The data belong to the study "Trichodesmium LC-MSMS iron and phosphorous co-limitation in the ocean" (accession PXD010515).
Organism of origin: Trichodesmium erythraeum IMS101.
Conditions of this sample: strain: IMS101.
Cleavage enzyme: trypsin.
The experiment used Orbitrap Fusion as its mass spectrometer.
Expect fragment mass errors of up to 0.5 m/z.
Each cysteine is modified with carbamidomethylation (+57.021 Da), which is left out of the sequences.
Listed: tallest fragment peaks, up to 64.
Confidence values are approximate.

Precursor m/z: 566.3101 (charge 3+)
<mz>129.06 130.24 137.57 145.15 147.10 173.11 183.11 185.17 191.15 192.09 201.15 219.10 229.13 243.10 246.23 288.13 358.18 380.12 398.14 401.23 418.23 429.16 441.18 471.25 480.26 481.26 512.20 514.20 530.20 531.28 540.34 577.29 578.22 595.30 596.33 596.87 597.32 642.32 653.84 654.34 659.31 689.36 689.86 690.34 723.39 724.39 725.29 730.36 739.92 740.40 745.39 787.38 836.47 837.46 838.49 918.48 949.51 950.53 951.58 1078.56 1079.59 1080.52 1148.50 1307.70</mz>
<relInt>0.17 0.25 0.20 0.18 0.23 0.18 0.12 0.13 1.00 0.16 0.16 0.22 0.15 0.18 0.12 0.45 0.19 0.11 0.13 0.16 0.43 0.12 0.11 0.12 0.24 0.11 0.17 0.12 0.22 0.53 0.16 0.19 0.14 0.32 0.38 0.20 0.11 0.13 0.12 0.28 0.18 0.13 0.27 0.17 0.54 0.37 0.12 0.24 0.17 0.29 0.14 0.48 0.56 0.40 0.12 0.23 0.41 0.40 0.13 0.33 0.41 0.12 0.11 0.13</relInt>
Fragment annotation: y1 +K (147.10); y2 +V (246.23); y4 +SF (480.26); y5 +D (595.30); y6 +K (723.39); y7 +I (836.47); y8 +I (949.51); y9 +E (1078.56); y10(2+) +L (596.33); y10(3+) (398.14); y11(2+) +D (654.34); y12(2+) +A (689.86); y13(2+) +T (740.40); b2 +AF (219.10); y1-H2O (129.06); y2-NH3 (229.13); y5-H2O (577.29); b2-H2O (201.15); b7-H2O (730.36); a2 (191.15)
Candidate sequences:
* AFTADLEIIKDSFVK, 0.99
Modified residues: none; Formula: C79H125N17O24; Cleavages seen: 12 of 14; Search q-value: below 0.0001; Source protein: Anti-sigma factor antagonist (Tery_5015, Q10UZ7); Organism: Trichodesmium erythraeum; Observed mass: 1695.908 Da; Order not fixed by the main ion series: A1-F2, S12-F13